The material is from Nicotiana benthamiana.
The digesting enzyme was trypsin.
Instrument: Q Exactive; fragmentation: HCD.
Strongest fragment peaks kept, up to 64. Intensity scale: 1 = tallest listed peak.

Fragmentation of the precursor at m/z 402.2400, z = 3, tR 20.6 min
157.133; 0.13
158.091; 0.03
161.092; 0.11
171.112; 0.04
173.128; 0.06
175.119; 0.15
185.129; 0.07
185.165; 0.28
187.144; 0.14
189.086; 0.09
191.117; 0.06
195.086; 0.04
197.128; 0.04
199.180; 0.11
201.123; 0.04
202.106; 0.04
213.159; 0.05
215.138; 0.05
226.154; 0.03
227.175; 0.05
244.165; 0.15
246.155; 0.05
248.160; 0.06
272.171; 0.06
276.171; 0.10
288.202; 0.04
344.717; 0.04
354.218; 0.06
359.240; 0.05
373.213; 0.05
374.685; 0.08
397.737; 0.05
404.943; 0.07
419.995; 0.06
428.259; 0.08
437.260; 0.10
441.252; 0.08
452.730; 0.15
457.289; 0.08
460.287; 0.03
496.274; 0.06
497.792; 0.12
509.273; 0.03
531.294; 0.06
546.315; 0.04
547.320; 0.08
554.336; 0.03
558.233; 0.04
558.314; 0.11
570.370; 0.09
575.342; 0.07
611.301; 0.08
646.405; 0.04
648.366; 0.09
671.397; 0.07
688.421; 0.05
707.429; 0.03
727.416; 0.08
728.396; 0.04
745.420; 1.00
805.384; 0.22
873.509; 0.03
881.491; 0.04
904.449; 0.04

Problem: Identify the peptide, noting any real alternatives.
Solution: {"IAFKPTSTIAR": 0.99}

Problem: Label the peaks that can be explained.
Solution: b7 = 745.420; y1 = 175.119; a2 = 157.133; y8²⁺ = 437.260; y6 = 648.366; b7-H2O = 727.416; y5 = 547.320; y8-H2O²⁺ = 428.259; b2 = 185.129; y2 = 246.155; y3 = 359.240; b7²⁺ = 373.213; b7-NH3 = 728.396; y10²⁺ = 546.315; y8 = 873.509; b4 = 460.287; y1-NH3 = 158.091
Apparently also in the isolation window: STLVGHDTFTK [z=3] - b2 = 189.086; y2 = 248.160; y4 = 496.274; y5 = 611.301; y7 = 805.384; y8 = 904.449